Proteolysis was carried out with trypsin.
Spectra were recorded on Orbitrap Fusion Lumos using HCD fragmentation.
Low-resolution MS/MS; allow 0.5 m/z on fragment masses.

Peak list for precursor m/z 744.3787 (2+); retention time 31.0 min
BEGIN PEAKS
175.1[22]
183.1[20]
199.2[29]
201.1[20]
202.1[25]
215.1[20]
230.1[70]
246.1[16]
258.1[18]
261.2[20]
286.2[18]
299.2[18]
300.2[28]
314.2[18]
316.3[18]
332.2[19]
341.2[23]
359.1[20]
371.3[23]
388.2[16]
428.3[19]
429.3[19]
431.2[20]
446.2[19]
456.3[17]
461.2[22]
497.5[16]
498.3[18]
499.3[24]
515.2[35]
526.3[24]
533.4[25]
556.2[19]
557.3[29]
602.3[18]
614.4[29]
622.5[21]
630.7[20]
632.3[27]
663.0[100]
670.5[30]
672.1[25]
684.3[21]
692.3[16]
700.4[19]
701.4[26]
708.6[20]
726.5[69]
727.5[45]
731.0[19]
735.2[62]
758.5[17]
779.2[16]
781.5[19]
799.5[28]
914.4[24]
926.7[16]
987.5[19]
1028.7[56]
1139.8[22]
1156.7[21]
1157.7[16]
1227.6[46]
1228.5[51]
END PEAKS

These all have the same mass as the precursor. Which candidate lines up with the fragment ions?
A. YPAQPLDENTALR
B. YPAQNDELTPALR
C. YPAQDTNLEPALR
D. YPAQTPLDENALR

Answer: B

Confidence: confident, 99%
Peaks accounted for: 175.1 y1+; 359.1 y3+; 456.3 y4+; 670.5 y6+; 799.5 y7+; 1028.7 y9+; 515.2 y9++; 1156.7 y10+; 1227.6 y11+; 614.4 y11++; 663.0 y12++; 261.2 b2+; 332.2 b3+; 341.2 y3-H2O+; 781.5 y7-H2O+; 314.2 b3-H2O+; 556.2 b5-H2O+; 557.3 y5+ or b5-NH3+; 914.4 y8+ or b8-NH3+; 735.2 precursor-H2O++; 1157.7 y10+ isotope